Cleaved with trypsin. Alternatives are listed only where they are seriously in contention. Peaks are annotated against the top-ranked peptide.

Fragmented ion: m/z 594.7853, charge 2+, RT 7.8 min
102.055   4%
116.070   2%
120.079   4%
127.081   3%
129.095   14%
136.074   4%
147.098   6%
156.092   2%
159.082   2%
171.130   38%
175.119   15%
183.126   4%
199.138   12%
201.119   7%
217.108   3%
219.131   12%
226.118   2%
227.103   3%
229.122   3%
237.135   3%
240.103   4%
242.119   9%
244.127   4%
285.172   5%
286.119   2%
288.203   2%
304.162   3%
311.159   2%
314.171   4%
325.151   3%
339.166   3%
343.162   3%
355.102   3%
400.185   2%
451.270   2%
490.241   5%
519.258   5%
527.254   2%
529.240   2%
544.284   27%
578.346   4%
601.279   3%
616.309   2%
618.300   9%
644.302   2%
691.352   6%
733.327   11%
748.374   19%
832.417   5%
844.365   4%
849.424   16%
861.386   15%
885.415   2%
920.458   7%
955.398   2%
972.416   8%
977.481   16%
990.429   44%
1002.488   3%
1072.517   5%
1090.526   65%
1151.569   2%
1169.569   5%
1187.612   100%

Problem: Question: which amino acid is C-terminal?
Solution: That is arginine (R).

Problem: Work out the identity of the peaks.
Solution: {"102.055": "imm. E", "175.119": "y1", "304.162": "y2", "490.241": "y3", "601.279": "y4-NH3", "618.300": "y4", "733.327": "y5", "844.365": "y6-NH3", "861.386": "y6", "885.415": "b7", "972.416": "y7-H2O", "990.429": "y7"}

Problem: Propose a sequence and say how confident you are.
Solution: VVEQDQWER
Chance of being right: 99%
Other contenders: none

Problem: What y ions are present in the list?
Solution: y1, y2, y3, y4, y5, y6 and y7.

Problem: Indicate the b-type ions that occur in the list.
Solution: b7.

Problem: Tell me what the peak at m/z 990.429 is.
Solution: The identity of the m/z 990.429 peak is y7: the last 7 residues (EQDQWER), charge 1+.